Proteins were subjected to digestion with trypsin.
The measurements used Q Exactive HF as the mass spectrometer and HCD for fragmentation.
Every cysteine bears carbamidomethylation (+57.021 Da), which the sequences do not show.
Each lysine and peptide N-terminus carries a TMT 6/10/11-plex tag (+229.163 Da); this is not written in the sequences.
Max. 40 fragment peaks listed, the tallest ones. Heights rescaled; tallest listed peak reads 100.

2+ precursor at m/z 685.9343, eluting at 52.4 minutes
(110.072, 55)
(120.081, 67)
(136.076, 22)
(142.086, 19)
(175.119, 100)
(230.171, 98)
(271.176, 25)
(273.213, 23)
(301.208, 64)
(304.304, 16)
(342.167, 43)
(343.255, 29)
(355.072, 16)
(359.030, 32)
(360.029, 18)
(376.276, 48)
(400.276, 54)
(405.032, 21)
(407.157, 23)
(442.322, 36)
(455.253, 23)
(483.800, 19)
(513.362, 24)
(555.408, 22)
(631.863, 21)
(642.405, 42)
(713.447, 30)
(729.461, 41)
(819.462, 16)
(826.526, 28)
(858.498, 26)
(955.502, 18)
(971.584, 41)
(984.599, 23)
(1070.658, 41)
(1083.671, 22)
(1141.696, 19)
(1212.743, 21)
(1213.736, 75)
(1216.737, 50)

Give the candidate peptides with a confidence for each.
AVLEALTGVLR
Confidence in the match: 99%

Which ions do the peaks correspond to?
175.119 = y1; 230.171 = tag ion; 271.176 = y2-NH3; 273.213 = a1; 301.208 = b1; 400.276 = b2; 513.362 = b3; 642.405 = b4; 713.447 = b5; 729.461 = y7; 826.526 = b6; 858.498 = y8; 971.584 = y9; 984.599 = b8; 1070.658 = y10; 1083.671 = b9